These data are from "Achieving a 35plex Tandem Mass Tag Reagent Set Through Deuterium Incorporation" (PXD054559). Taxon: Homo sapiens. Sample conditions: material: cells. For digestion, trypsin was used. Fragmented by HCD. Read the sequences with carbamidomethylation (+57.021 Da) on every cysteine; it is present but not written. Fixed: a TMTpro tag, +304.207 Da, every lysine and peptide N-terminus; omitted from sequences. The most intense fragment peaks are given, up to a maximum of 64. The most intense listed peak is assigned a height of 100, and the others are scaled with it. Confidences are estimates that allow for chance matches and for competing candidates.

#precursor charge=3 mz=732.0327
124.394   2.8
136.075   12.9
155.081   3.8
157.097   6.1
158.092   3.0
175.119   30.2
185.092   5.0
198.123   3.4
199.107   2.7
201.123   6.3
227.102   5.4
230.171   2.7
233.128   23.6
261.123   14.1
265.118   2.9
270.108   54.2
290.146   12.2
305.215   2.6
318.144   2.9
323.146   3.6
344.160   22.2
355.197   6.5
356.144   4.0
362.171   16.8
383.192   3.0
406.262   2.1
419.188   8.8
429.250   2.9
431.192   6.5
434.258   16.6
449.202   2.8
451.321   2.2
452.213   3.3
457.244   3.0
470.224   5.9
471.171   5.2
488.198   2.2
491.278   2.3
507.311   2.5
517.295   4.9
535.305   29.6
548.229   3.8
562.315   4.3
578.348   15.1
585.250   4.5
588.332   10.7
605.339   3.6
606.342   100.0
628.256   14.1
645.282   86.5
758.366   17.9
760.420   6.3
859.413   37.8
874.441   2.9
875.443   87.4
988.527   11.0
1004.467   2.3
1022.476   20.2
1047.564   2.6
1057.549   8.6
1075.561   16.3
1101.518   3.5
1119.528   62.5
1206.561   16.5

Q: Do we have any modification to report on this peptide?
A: No, none.

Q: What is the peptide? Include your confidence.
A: ETAPGDISPYTIPEEDR, 0.99

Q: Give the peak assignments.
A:
| m/z | ion |
|---|---|
| 136.08 | imm Y |
| 155.08 | internal PG |
| 157.10 | internal SP-CO |
| 158.09 | y1-NH3 |
| 175.12 | y1 |
| 185.09 | internal SP |
| 199.11 | internal PE-CO |
| 201.12 | internal IS |
| 227.10 | internal PE |
| 233.13 | internal PY-CO |
| 261.12 | internal PY |
| 265.12 | internal YT |
| 270.11 | internal PGD |
| 290.15 | y2 |
| 305.22 | intact tag |
| 323.15 | y5(2+) |
| 344.16 | internal PYT-H2O |
| 356.14 | internal PEE |
| 362.17 | internal PYT |
| 383.19 | internal PGDI |
| 406.26 | a1 |
| 419.19 | y3 |
| 434.26 | b1 |
| 449.20 | internal SPYT |
| 470.22 | internal PGDIS |
| 471.17 | internal PEED |
| 507.31 | a2 |
| 517.30 | b2-H2O |
| 535.31 | b2 |
| 548.23 | y4 |
| 578.35 | a3 |
| 588.33 | b3-H2O |
| 606.34 | b3 |
| 628.26 | y5-NH3 |
| 645.28 | y5 |
| 758.37 | y6 |
| 760.42 | b5 |
| 859.41 | y7 |
| 875.44 | b6 |
| 988.53 | b7 |
| 1004.47 | y8-H2O |
| 1022.48 | y8 |
| 1047.56 | a8 |
| 1057.55 | b8-H2O |
| 1075.56 | b8 |
| 1101.52 | y9-H2O |
| 1119.53 | y9 |
| 1206.56 | y10 |

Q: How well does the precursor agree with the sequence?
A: The calculated m/z is 732.0327, so the error is 0.0 ppm.

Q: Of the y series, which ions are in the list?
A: y1, y2, y3, y4, y5, y6, y7, y8, y9 and y10.